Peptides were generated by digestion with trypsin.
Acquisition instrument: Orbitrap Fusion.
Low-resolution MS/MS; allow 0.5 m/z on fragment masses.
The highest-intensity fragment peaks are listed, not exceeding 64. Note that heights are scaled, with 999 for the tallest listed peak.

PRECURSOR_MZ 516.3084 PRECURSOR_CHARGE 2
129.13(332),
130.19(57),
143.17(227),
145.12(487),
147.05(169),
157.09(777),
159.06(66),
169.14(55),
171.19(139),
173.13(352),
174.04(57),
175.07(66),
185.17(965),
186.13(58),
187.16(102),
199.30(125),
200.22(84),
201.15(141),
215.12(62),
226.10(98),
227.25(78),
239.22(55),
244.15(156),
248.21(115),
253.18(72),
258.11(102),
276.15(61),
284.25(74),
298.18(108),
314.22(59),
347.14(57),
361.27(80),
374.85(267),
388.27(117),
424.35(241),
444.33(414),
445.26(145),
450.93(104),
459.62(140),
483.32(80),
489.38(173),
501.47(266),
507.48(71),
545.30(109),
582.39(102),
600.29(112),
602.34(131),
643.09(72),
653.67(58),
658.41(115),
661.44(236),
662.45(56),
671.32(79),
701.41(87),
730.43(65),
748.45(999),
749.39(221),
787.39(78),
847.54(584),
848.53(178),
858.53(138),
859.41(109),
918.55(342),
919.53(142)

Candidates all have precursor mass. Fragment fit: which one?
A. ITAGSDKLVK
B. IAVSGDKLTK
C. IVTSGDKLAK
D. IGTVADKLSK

Candidate B: IAVSGDKLTK.

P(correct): 99%
Identified fragments: 129.13 = y1-18, 147.05 = y1, 157.09 = a2, 185.17 = b2, 248.21 = y2, 284.25 = b3, 361.27 = y3, 374.85 = y7(2+), 424.35 = y8(2+), 489.38 = y4, 507.48 = p-18(2+), 661.44 = y6, 662.45 = y6 isotope, 671.32 = b7, 730.43 = y7-18, 748.45 = y7, 749.39 = y7 isotope, 847.54 = y8, 848.53 = y8 isotope, 918.55 = y9, 919.53 = y9 isotope